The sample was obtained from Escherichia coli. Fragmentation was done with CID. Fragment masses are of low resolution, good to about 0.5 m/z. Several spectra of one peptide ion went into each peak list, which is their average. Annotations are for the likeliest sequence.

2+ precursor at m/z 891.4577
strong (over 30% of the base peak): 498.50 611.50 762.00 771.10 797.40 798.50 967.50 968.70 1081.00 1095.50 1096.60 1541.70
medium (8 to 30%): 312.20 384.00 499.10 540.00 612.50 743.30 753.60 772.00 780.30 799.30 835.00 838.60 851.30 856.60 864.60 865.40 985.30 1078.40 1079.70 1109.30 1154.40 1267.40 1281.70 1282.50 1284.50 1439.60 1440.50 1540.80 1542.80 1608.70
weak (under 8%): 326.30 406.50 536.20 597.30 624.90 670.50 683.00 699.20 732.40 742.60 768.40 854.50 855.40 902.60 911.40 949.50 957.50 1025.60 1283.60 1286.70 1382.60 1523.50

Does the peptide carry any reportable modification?
None to report.

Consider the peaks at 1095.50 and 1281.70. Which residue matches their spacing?
Here the gap is 186.20, a match for tryptophan (W) with its residue mass of 186.08.

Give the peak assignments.
y2+ +HR (312.20) | y5+ +LGE (611.50) | y6+ +W (797.40) | y8+ +GI (967.50) | y9+ +Q (1095.50) | y10+ +W (1281.70) | y11+ +T (1382.60) | y12+ +G (1439.60) | y13+ +T (1540.80) | y13++ (771.10) | y14++ +Q (835.00) | y8-H2O+ (949.50) | y11-H2O++ (683.00) | y13-H2O++ (762.00) | b3-NH3+ (326.30) | b6-NH3+ (670.50) | b8-H2O+ (854.50) | b8-NH3+ (855.40) | a9+ (957.50) | y5+ M+1 (612.50) | y6+ M+1 (798.50) | y9+ M+1 (1096.60) | y10+ M+1 (1282.50) | y12+ M+1 (1440.50)

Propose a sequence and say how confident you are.
IQTGTWQGIWLGEHR
How sure: near certain, 99%

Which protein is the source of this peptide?
UPF0047 protein YjbQ (yjbQ, P0AF48), residues 109 to 123.

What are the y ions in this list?
y2, y5, y6, y8, y9, y10, y11, y12, y13 and y14.

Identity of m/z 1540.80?
The m/z 1540.80 peak is y13+, meaning the last 13 residues (TGTWQGIWLGEHR), charge 1+.